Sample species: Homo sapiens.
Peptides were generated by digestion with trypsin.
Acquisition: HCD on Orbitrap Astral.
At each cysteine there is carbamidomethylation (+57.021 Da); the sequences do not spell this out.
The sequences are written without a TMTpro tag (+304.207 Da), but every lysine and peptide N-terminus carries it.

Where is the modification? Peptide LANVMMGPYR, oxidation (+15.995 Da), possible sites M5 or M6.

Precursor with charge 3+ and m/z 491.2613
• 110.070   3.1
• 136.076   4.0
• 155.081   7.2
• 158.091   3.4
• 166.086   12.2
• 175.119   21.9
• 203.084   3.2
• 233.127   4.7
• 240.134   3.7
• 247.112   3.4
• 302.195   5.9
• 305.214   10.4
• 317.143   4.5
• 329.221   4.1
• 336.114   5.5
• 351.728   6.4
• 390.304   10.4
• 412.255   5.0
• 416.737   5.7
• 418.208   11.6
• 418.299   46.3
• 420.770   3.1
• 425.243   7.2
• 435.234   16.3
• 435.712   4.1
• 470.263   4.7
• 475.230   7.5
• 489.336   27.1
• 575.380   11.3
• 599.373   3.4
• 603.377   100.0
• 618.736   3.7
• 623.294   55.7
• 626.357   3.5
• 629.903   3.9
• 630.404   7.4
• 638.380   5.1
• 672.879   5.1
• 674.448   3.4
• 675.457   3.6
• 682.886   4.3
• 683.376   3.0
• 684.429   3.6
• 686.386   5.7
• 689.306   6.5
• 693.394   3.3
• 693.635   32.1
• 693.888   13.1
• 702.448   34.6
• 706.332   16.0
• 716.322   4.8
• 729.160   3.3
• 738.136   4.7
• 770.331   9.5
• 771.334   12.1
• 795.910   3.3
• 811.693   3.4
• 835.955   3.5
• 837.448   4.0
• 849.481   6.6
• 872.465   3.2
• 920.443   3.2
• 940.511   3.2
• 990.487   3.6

LANVM(+15.99)MGPYR, with M5 as the site. Judged by y5 at 623.294 and b5 at 849.481, the fit is to M5 and not to M6.

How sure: very high, 99%
Fragment ions: 136.076: immonium Y, 155.081: int. GP, 158.091: y1-NH3, 175.119: y1, 247.112: int. VM(+15.99), 305.214: intact tag, 390.304: a1, 418.208: y3-NH3, 418.299: b1, 435.234: y3, 475.230: y4-NH3, 489.336: b2, 575.380: a3, 603.377: b3, 623.294: y5, 674.448: a4, 684.429: b4-H2O, 702.448: b4, 706.332: y6-CH4SO, 770.331: y6, 849.481: b5, 990.487: y9-CH4SO